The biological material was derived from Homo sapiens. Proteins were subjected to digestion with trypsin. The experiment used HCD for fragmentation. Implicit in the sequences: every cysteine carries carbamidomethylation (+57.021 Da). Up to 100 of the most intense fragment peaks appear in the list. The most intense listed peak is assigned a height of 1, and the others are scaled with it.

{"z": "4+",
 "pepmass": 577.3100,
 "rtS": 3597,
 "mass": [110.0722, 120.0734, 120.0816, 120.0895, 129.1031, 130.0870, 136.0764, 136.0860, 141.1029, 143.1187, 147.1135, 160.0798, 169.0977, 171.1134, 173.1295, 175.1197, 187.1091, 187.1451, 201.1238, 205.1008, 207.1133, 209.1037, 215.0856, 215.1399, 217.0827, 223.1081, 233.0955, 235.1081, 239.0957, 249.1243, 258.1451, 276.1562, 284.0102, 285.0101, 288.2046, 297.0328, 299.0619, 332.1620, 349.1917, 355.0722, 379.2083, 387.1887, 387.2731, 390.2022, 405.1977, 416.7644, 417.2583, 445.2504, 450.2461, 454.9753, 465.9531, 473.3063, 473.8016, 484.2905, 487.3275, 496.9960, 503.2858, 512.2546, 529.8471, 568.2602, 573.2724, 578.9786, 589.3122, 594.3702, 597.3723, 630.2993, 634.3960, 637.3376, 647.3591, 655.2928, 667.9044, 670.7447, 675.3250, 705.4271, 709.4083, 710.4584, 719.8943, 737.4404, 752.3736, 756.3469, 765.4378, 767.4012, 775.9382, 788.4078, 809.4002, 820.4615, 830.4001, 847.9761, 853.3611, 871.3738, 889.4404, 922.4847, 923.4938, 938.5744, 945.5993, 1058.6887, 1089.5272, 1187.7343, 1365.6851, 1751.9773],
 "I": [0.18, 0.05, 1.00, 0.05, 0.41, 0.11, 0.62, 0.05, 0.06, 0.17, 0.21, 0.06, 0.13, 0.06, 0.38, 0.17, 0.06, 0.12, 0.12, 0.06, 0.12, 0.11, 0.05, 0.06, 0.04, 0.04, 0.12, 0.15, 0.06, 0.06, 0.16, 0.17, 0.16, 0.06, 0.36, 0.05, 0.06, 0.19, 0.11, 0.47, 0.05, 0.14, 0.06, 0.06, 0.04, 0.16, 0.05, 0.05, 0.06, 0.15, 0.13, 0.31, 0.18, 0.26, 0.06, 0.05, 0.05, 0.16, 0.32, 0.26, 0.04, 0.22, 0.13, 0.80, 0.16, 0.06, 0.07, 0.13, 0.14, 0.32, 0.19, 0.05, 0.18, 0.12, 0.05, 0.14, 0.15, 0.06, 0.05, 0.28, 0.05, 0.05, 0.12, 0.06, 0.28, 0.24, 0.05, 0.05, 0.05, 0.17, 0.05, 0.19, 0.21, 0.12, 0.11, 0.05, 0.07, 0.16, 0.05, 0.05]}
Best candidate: GLAHAIRLLLEFTDTSYEEK
Confidence: secure
Mods: none
Elemental formula: C104H164N26O33
Error: +6.7 ppm
From protein: Glutathione S-transferase Mu 3 (GSTM3, P21266)
Organism: Homo sapiens
Labelled peaks: 110.0722 [Imm-H], 120.0816 [Imm-F], 129.1031 [y1-H2O], 130.0870 [y1-NH3], 136.0764 [Imm-Y], 143.1187 [a2], 147.1135 [y1], 171.1134 [b2], 209.1037 [AH internal], 217.0827 [TD internal], 249.1243 [FT internal], 258.1451 [y2-H2O], 276.1562 [y2], 379.2083 [b4], 387.1887 [y3-H2O], 390.2022 [LEF internal], 405.1977 [y3], 416.7644 [b8^2], 450.2461 [b5], 473.3063 [b9^2], 503.2858 [LLEF internal], 529.8471 [b10^2], 568.2602 [y4], 594.3702 [b11^2], 655.2928 [y5], 667.9044 [b12^2], 709.4083 [b13-H2O^2], 756.3469 [y6], 775.9382 [b14^2], 853.3611 [y7-H2O], 871.3738 [y7], 945.5993 [b9], 1058.6887 [b10], 1187.7343 [b11]